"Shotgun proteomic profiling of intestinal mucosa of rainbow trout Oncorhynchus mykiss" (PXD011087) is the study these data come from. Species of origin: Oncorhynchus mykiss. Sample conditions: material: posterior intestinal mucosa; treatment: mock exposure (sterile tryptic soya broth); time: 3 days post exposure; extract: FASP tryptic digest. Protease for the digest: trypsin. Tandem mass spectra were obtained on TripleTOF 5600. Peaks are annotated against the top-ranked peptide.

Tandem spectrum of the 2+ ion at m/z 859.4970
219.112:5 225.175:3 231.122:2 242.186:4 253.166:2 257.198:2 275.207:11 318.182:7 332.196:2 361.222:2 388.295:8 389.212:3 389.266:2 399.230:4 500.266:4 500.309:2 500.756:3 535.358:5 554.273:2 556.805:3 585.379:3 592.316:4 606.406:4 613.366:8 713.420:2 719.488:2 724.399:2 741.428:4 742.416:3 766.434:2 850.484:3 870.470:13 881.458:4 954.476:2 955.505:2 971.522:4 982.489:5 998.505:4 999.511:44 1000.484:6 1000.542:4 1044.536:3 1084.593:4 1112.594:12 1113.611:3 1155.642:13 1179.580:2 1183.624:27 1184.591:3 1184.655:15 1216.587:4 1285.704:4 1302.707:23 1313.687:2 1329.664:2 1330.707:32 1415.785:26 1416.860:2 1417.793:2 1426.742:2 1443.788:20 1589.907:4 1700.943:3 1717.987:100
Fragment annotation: 275.207 y2; 388.295 y3; 535.358 y4; 606.406 y5; 719.488 y6; 399.230 b3; 613.366 b5; 741.428 b6; 870.470 b7; 999.511 b8; 500.266 b8++; 1112.594 b9; 556.805 b9++; 1183.624 b10; 592.316 b10++; 1330.707 b11; 1443.788 b12; 257.198 y2-H2O; 1302.707 y11-NH3; 253.166 b2-NH3; 724.399 b6-NH3; 982.489 b8-NH3; 1313.687 b11-NH3; 1426.742 b12-NH3; 971.522 a8; 1155.642 a10; 1415.785 a12; 850.484 precursor-H2O++; 1717.987 precursor; 219.112 int AF; 242.186 int LK; 332.196 int IAF
Candidate: RIETLQEEIAFLKK (99%)
Calculated monoisotopic mass: 1716.9774 Da; Error: +1.2 ppm; Intensity explained: 79%; Precursor neutral mass: 1716.979 Da; Order taken from the database: R1-E3, T4-L5